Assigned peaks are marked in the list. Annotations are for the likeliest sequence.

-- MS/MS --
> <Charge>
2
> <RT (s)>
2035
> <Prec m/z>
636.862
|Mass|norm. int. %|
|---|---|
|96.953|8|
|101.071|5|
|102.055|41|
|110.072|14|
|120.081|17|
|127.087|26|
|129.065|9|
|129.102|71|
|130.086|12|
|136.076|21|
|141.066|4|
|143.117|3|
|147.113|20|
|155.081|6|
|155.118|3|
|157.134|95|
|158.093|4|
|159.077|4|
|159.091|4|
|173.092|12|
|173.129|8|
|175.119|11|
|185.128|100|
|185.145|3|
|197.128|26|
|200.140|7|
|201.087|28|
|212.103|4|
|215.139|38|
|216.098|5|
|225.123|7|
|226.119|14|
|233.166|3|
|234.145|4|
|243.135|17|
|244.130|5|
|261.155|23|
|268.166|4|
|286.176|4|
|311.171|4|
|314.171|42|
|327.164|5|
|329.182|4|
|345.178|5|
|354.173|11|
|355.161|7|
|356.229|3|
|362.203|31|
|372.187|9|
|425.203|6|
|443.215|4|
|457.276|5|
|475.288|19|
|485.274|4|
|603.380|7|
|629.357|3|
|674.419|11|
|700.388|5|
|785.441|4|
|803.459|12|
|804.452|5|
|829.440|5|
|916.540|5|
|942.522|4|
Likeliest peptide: no confident match

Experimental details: The proteins had been digested by trypsin. Fragmentation type: HCD.